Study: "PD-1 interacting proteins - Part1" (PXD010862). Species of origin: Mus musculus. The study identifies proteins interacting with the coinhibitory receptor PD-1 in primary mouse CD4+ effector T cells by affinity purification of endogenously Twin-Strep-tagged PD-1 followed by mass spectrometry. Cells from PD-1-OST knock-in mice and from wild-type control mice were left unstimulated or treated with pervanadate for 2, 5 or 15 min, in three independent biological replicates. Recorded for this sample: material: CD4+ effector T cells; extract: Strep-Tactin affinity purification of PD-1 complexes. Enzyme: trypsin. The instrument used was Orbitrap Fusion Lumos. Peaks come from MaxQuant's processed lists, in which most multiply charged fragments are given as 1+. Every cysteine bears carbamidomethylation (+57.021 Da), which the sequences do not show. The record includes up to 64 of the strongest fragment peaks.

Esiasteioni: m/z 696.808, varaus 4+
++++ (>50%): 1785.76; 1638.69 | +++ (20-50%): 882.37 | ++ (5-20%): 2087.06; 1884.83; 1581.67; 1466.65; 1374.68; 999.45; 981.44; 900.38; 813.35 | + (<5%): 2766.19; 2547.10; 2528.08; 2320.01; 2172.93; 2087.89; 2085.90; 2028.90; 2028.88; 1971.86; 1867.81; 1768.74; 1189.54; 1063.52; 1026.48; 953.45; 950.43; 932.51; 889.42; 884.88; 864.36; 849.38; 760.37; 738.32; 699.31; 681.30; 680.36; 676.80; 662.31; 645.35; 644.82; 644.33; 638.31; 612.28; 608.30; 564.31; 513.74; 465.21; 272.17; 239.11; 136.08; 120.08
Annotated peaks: 272.17 y2, 645.35 y6, 760.37 y7, 889.42 y8, 1026.48 y9, 513.74 y9²⁺, 1189.54 y10, 676.80 y11²⁺, 1466.65 y12, 1581.67 y13, 1638.69 y14, 1785.76 y15, 1884.83 y16, 1971.86 y17, 2028.88 y18, 2085.90 y19, 2172.93 y20, 2320.01 y21, 849.38 y23³⁺, 239.11 b2, 465.21 b4, 612.28 b5, 699.31 b6, 813.35 b8, 900.38 b9, 999.45 b10, 1768.74 y15-NH3, 884.88 y15-NH3²⁺, 1867.81 y16-NH3, 2528.08 y23-H2O, 681.30 b6-H2O, 738.32 b7-H2O, 882.37 b9-H2O, 981.44 b10-H2O, 120.08 immonium F, 136.08 immonium Y
Shortlist:
1. HTPEFSGGSVFGDNYYHEDGGMKPR 0.99
Mods: none | Elemental formula: C122H170N34O40S | Share of listed intensity explained: 86% | Bond coverage: 18 of 24 | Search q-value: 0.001 | Source protein: Coiled-coil domain-containing protein 50 (Ccdc50, Q810U5)